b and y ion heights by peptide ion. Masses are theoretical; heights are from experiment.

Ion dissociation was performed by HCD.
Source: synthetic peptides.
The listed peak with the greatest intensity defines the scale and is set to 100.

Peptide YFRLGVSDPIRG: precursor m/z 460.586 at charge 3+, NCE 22
221.642 54 y4 2+
232.140 1 y2
279.156 9 y5 2+
311.139 4 b2
319.176 4 b5 2+
322.672 11 y6 2+
345.224 5 y3
368.711 12 b6 2+
372.206 1 y7 2+
412.227 9 b7 2+
442.277 100 y4
467.240 4 b3
469.740 33 b8 2+
535.309 24 y10 2+
557.304 23 y5
580.324 2 b4
608.844 32 y11 2+
637.346 16 b5
644.336 34 y6
736.414 24 b6
823.446 4 b7
938.473 10 b8

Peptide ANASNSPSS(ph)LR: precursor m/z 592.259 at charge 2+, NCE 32
175.119 22 y1
186.087 100 b2
257.124 32 b3
288.203 25 y2
455.201 11 y3
639.286 57 y5
726.318 25 y6
840.361 35 y7
927.393 68 y8
998.430 22 y9

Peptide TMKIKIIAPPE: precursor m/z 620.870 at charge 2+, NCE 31
233.095 4 b2
245.113 37 y2
342.166 100 y3
361.190 4 b3
413.203 8 y4
474.274 9 b4
498.817 9 b9 2+
504.826 6 y9 2+
547.344 2 b10 2+
570.346 1 y10 2+
602.369 2 b5
715.453 5 b6
767.466 5 y7
828.538 6 b7
880.550 4 y8
899.575 32 b8
996.627 5 b9
1008.645 4 y9

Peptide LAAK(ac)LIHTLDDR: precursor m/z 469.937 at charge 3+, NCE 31
175.119 36 y1
185.128 49 b2
256.166 3 b3
290.146 98 y2
378.685 26 y6 2+
405.173 9 y3
426.271 27 b4
435.227 14 y7 2+
491.769 18 y8 2+
518.257 17 y4
539.355 5 b5
576.822 47 y9 2+
612.341 97 y10 2+
619.305 70 y5
647.859 80 y11 2+
756.363 100 y6
869.448 68 y7
982.532 53 y8

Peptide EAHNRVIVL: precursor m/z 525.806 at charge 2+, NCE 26
132.102 13 y1
201.087 4 b2
231.170 24 y2
304.649 3 b5 2+
338.146 8 b3
354.183 22 b6 2+
410.725 80 b7 2+
425.767 48 y7 2+
452.189 2 b4
460.259 100 b8 2+
461.285 13 y8 2+
599.424 2 y5
707.358 15 b6
713.467 16 y6
820.442 32 b7
850.526 7 y7
919.511 13 b8

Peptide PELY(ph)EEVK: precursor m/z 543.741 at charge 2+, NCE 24
147.113 29 y1
227.103 56 b2
246.181 49 y2
340.187 13 b3
375.224 4 y3
430.694 1 y6 2+
504.266 5 y4
583.216 10 b4
712.259 13 b5
747.296 27 y5
841.302 52 b6
860.380 100 y6
940.370 20 b7
989.423 22 y7

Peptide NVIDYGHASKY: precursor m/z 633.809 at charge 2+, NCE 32
182.081 8 y1
214.119 100 b2
303.156 1 y5 2+
310.176 12 y2
327.203 14 b3
397.208 9 y3
413.198 8 y7 2+
442.230 5 b4
468.245 15 y4
470.712 5 y8 2+
527.254 15 y9 2+
576.788 4 y10 2+
605.293 20 b5
662.314 27 b6
799.373 3 b7
825.389 45 y7
870.410 3 b8
940.416 68 y8
957.442 3 b9
1053.500 81 y9

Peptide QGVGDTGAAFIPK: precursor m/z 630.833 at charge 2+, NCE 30
147.113 8 y1
186.087 16 b2
244.166 100 y2
285.156 19 b3
342.177 2 b4
357.250 9 y3
457.204 1 b5
460.248 3 y9 2+
504.318 4 y4
575.355 7 y5
646.392 5 y6
703.414 17 y7
757.348 2 b9
804.461 19 y8
904.416 3 b10
919.488 8 y9
976.510 29 y10
1017.500 2 b11
1075.578 6 y11
1132.600 4 y12

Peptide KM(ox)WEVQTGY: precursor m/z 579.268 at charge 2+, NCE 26
182.081 100 y1
239.103 78 y2
276.138 11 b2
340.150 60 y3
345.668 5 b5 2+
409.697 10 b6 2+
460.221 11 b7 2+
462.217 9 b3
468.209 16 y4
488.731 7 b8 2+
567.277 4 y5
591.260 25 b4
690.328 64 b5
818.387 74 b6
919.434 42 b7
976.456 40 b8